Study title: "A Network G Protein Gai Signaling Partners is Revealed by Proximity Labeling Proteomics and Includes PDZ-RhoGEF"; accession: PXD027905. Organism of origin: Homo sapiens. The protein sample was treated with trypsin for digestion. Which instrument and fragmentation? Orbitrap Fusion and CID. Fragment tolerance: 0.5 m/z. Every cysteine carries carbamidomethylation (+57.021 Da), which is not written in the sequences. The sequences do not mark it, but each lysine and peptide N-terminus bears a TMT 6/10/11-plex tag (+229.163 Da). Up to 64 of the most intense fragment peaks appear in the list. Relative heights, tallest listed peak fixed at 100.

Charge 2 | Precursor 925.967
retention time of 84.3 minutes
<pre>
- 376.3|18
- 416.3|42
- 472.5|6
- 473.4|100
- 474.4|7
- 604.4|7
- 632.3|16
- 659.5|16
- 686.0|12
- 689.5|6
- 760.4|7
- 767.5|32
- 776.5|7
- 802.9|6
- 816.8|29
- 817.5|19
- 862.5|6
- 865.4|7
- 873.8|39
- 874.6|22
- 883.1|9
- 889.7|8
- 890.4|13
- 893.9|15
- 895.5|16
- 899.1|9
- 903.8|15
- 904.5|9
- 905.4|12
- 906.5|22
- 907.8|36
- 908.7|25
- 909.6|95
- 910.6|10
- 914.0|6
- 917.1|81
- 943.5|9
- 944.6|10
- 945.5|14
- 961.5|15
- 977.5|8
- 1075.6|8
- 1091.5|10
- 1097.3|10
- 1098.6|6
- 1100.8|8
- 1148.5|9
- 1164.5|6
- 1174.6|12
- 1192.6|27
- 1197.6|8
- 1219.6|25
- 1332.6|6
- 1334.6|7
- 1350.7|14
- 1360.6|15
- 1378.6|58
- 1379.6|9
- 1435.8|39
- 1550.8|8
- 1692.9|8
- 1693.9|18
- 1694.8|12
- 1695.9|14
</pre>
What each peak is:
376.3,y1 +K
473.4,y2 +P
659.5,y3 +W
760.4,y4 +T
817.5,y5 +G
961.5,y7 +SG
1075.6,y8 +N
1219.6,y10 +GS
1435.8,y12 +SE
1550.8,y13 +D
416.3,b2 +AD
632.3,b4 +SE
689.5,b5 +G
776.5,b6 +S
890.4,b7 +N
977.5,b8 +S
1091.5,b10 +GG
1192.6,b11 +T
1378.6,b12 +W
943.5,y7-H2O
944.6,y7-NH3
1174.6,b11-H2O
1360.6,b12-H2O
604.4,a4
862.5,a7
1164.5,a11
1350.7,a12
917.1,p-H2O(2+)
474.4,y2 iso1
1379.6,b12 iso1
Putative peptide: ADSEGSNSGGTWPK (confidence 0.99)
Matched intensity: 52%; Cleavages seen: 12 of 13; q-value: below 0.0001; Protein match: Disks large homolog 5 (DLG5, Q8TDM6); Location: 936-949; Organism: Homo sapiens